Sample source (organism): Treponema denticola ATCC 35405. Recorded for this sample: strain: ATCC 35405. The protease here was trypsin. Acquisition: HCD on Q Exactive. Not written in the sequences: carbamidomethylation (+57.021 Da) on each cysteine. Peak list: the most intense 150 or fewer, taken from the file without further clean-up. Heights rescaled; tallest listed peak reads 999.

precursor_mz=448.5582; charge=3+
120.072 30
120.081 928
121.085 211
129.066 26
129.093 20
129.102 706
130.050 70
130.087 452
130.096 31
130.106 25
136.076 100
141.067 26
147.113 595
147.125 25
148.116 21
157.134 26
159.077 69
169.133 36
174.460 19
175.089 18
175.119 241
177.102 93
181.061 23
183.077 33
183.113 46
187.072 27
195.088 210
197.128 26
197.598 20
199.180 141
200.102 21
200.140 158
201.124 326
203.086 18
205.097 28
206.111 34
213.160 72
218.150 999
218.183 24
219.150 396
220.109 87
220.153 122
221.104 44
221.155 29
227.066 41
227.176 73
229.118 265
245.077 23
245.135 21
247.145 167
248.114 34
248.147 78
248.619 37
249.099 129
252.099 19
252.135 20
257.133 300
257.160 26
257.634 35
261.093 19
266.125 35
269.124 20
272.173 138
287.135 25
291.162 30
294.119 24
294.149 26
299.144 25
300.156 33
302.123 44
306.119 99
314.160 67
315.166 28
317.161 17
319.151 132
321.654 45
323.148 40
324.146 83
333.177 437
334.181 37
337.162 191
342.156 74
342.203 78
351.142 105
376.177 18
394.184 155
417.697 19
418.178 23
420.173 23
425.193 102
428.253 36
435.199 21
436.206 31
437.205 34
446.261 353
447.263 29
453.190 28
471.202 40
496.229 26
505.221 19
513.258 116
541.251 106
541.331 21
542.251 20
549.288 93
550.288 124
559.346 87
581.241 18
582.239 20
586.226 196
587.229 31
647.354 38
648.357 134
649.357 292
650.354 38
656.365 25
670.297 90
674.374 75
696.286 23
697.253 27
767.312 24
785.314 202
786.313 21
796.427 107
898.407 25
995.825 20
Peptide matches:
- AQHGFEN(deam)LLDAK (almost certain, 99%)
PTMs: deamidation on N7
Formula: C59H90N16O20
Calculated monoisotopic mass: 1342.6517 Da
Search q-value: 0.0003
Source protein: Major outer sheath protein (TDE_0405, F7IWF6)
Organism: Treponema denticola
Measured neutral mass: 1342.653 Da
Labelled peaks: imm. F at 120.081 | imm. F isotope at 121.085 | y1-H2O at 129.102 | y1-NH3 at 130.087 | y1 at 147.113 | y1 isotope at 148.116 | internal DA-CO at 159.077 | internal GF-CO at 177.102 | b2-NH3 at 183.077 | internal DA at 187.072 | internal HG at 195.088 | b4++ at 197.598 | internal LL-CO at 199.180 | b2 at 200.102 | y2-H2O at 200.140 | y2-NH3 at 201.124 | internal GF at 205.097 | y2 at 218.150 | internal EN(deam)-H2O at 227.066 | internal LL at 227.176 | internal N(deam)L at 229.118 | internal EN(deam) at 245.077 | internal QH at 266.125 | internal LDA at 300.156 | y3-H2O at 315.166 | b3-H2O at 319.151 | internal QHG at 323.148 | y3 at 333.177 | y3 isotope at 334.181 | b3 at 337.162 | internal HGF at 342.156 | internal N(deam)LL at 342.203 | b4-H2O at 376.177 | b4 at 394.184 | y4-H2O at 428.253 | y4 at 446.261 | y4 isotope at 447.263 | internal HGFE at 471.202 | a5 at 513.258 | b5 at 541.251 | y5-H2O at 541.331 | b5 isotope at 542.251 | y5 at 559.346 | y6-H2O at 656.365 | b6 at 670.297 | y6 at 674.374 | b7-H2O at 767.312 | b8 at 898.407